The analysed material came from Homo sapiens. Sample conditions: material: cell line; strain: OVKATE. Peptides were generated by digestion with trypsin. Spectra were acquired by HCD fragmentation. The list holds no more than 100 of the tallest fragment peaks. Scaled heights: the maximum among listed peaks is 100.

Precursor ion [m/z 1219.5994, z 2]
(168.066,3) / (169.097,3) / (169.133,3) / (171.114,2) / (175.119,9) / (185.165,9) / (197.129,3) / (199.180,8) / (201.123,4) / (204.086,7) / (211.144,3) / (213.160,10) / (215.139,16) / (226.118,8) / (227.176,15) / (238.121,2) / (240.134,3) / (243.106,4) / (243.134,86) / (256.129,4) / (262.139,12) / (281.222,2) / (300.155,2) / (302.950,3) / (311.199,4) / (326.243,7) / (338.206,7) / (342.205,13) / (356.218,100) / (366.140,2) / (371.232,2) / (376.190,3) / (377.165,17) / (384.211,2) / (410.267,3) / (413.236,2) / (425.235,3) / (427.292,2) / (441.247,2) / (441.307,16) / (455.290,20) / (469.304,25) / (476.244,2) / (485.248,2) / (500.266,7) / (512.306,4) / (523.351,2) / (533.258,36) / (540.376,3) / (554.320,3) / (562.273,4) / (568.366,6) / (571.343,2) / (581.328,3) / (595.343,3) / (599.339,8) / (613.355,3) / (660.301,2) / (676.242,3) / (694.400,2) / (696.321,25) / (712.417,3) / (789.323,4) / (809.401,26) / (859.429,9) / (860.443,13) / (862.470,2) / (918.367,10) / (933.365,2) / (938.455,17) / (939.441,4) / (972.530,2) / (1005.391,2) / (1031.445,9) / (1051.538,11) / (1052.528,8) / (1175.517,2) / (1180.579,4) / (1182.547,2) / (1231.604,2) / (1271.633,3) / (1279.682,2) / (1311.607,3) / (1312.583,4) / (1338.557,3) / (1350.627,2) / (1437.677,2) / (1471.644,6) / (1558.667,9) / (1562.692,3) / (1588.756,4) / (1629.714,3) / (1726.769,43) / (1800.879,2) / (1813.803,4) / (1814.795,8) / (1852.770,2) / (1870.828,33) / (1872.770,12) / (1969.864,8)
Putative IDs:
1. LELLVGSPASC(cam)MELELYGVDDK, probability 99%
Precursor mass error: +3.5 ppm | Share of listed intensity explained: 70% | Bond coverage: 19 of 21 | From protein: Tubulin-folding cofactor B (TBCB, Q99426) | Measured neutral mass: 2437.184 Da | Order not shown by the fragments: L1-E2, D21-K22
Labelled peaks: 356.218 b3, 243.134 b2, 1726.769 y15, 533.258 y5, 1870.828 y17, 809.401 y7, 696.321 y6, 469.304 b4, 455.290 internal ELLV, 938.455 y8, 377.165 y3, 215.139 a2, 441.307 a4, 227.176 internal LL, 262.139 y2, 1051.538 y9, 213.160 internal LV, 185.165 internal LV-CO, 1558.667 y13, 1969.864 y18, 199.180 internal LL-CO, 326.243 internal LLV, 338.206 b3-H2O, 1471.644 y12, 568.366 b5, 1180.579 y10, 1813.803 y16, 256.129 internal SPA, 1311.607 y11, 169.097 internal PA, 1629.714 y14, 676.242 internal PASC(cam)ME, 712.417 b7, 540.376 a5, 476.244 y4, 238.121 internal SPA-H2O, 694.400 b7-H2O